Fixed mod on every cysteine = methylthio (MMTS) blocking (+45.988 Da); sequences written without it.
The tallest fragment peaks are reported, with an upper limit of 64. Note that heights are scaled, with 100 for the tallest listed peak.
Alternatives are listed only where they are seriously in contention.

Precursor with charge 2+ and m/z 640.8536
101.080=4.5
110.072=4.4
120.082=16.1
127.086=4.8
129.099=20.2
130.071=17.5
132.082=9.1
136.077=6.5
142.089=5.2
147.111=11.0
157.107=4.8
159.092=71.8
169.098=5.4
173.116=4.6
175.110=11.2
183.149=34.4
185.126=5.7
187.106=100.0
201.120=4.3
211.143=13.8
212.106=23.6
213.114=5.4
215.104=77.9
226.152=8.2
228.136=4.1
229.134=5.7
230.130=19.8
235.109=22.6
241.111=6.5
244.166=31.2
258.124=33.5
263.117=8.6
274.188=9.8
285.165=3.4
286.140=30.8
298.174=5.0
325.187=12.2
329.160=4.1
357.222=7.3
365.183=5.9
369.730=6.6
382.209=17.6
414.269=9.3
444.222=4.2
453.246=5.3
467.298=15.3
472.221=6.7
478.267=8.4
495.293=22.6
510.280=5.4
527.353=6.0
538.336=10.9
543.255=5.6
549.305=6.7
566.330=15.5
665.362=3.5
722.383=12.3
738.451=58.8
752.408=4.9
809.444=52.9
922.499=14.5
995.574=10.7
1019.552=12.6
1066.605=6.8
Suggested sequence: DVAWAPNLGLPK, confident, 99%
Molecular formula: C60H93N15O16; Theoretical neutral mass: 1279.6925 Da; Precursor mass error: +0.1 ppm; Share of listed intensity explained: 60%; Bond coverage: 8 of 11; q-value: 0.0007
Marked peaks: 147.11: y1+ +K | 244.17: y2+ +P | 414.27: y4+ +GL | 527.35: y5+ +L | 738.45: y7+ +PN | 369.73: y7++ | 995.57: y9+ +WA | 1066.61: y10+ +A | 215.10: b2+ +DV | 286.14: b3+ +A | 472.22: b4+ +W | 543.26: b5+ +A | 187.11: a2+ | 444.22: a4+ | 169.10: internal AP | 183.15: internal LP-CO | 211.14: internal LP | 228.14: internal NL | 230.13: internal AW-CO | 258.12: internal AW | 325.19: internal PNL | 329.16: internal AWA | 382.21: internal PNLG | 495.29: internal PNLGL | 159.09: imm. W

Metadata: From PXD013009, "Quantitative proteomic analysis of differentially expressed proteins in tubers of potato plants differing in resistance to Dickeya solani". The sample material stems from Solanum tuberosum. Sample conditions: material: tuber tissue. The peptides come from proteins digested with trypsin. Instrument = Q Exactive.